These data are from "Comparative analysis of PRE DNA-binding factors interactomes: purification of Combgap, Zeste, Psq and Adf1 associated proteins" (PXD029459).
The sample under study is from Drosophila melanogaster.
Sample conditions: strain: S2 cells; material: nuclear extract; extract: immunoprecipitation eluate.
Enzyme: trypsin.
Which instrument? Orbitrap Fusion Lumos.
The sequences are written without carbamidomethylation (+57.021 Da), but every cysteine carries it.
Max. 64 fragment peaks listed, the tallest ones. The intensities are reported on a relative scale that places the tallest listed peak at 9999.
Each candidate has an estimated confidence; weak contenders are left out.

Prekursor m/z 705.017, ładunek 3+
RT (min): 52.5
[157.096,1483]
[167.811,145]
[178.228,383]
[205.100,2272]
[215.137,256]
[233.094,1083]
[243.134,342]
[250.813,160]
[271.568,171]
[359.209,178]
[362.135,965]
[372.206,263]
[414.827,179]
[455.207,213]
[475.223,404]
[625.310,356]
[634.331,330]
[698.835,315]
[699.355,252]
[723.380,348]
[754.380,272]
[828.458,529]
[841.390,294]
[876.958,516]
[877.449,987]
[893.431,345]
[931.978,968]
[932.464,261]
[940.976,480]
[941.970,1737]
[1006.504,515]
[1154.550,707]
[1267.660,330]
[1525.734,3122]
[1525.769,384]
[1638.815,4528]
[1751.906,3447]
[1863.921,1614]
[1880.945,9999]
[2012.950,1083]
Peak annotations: 1154.550: y(9), 1267.660: y(10), 634.331: y(10)²⁺, 1525.734: y(12), 1638.815: y(13), 1751.906: y(14), 1880.945: y(15), 940.976: y(15)²⁺, 1006.504: y(16)²⁺, 233.094: b(2), 362.135: b(3), 475.223: b(4), 754.380: y(12)-H2O²⁺, 1863.921: y(15)-NH3, 931.978: y(15)-H2O²⁺, 932.464: y(15)-NH3²⁺, 205.100: a(2), 215.137: LT internal, 243.134: EL internal
Candidate peptides:
1. TMELIEELTEDKENYKK, probability 90%
Molecular formula: C91H149N21O34S
Matched intensity: 76%
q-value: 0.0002
Source protein: Heat shock protein 83 (Hsp83, P02828)
Position in protein: 405-421
Protein's organism: Drosophila melanogaster
Precursor neutral mass: 2112.029 Da